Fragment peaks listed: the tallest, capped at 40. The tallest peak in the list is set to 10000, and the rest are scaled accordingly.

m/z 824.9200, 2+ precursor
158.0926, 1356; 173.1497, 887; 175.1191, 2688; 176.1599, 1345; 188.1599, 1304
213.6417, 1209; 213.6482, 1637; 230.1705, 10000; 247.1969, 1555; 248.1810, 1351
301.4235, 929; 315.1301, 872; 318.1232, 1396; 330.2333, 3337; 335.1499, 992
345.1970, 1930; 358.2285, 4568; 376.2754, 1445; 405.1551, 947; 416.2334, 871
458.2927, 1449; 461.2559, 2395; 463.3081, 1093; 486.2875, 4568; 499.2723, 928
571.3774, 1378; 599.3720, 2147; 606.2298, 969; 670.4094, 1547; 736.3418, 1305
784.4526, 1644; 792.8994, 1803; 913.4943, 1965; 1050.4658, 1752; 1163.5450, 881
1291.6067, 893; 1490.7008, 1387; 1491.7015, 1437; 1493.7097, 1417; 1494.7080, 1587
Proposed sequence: [+229.1629]-QQIANELNSSC[+57.0215]R (0.99)
PTMs: a TMT 6/10/11-plex tag on the N-terminus and carbamidomethylation on C11
Theoretical neutral mass: 1647.8202 Da
Precursor error: +3.2 ppm
Bond coverage: 8 of 11
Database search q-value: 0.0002
Taxon: Mus musculus
Precursor neutral mass: 1647.825 Da
Assigned peaks: y1-NH3 (158.09), y1 (175.12), whole tag (230.17), int. ANE (315.13), y2-NH3 (318.12), a1 (330.23), y2 (335.15), b1 (358.23), y3-NH3 (405.16), a2 (458.29), b2 (486.29), a3 (571.38), b3 (599.37), y5-NH3 (606.23), b4 (670.41), y6 (736.34), b5 (784.45), b6 (913.49), y9 (1050.47), y10 (1163.55), y11 (1291.61)

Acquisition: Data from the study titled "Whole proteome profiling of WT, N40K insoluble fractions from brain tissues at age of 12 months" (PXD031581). The analysed material came from Mus musculus. Experimental condition: run type: fraction series; material: hippocampus; time: 12 months of age; extract: RIPA-insoluble fraction (8 M urea, 2% SDS); tmt mix: wild type and N40K transgenic; fraction: 36. The enzyme used for digestion was trypsin. How were the spectra acquired? On Q Exactive HF, using HCD.